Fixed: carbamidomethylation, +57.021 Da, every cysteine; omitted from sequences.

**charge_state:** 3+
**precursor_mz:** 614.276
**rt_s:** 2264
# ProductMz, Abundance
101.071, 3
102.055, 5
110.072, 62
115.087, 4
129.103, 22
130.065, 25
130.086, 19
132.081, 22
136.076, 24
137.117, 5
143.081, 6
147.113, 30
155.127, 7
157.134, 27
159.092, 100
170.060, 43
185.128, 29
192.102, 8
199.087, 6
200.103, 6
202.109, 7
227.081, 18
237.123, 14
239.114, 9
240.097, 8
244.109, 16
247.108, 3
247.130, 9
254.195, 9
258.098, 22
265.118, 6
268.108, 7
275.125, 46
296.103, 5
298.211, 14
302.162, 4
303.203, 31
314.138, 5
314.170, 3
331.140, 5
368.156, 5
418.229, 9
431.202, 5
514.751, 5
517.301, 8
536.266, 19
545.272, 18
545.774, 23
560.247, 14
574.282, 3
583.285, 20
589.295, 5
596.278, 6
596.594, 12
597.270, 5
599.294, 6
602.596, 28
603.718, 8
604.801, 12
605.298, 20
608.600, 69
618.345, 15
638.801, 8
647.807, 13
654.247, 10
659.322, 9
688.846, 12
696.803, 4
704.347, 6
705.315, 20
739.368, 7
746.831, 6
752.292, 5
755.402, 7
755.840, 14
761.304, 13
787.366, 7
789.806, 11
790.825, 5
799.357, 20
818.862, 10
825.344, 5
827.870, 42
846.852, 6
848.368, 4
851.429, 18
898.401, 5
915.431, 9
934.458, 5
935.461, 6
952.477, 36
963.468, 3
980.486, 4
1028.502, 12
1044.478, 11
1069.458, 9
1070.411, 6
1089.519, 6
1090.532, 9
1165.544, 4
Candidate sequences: {"WGSTN[Deamidated]EHGSEHTVDGVK": "almost certain"}
Modifications: deamidation on N5; Formula: C77H113N23O30; Calculated monoisotopic mass: 1839.8024 Da; Explained intensity: 46%; Protein: Carbonic anhydrase 1 (CA1, P00915); Residues the ladder does not order: G8-E10, G15-V16
Peak annotations:
y1: 147.113
y3: 303.203
y4: 418.229
y5: 517.301
y6: 618.345
y7: 755.402
y10: 1028.502
y10++: 514.751
y11: 1165.544
y11++: 583.285
y12++: 647.807
y13++: 705.315
y14++: 755.840
y15++: 799.357
y16++: 827.870
b2: 244.109
b3: 331.140
y1-H2O: 129.103
y1-NH3: 130.086
y11-H2O++: 574.282
y12-H2O++: 638.801
y13-NH3++: 696.803
y14-H2O++: 746.831
y16-H2O++: 818.862
b11-NH3++: 603.718
b12-NH3++: 654.247
b14-NH3++: 761.304
b15-NH3++: 789.806
prec-NH3+++: 608.600
internal HT: 239.114
internal EHT: 368.156
Imm-E: 102.055
Imm-H: 110.072
Imm-W: 159.092

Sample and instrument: The biological source of the sample is Homo sapiens. Sample details: material: formalin-fixed paraffin-embedded tumor tissue; clinical group: diffuse large B-cell lymphoma; mixed: patient tumor and super-SILAC cell line standard; extract: tryptic peptides, strong anion exchange fractionation. Precursor fragmentation: HCD.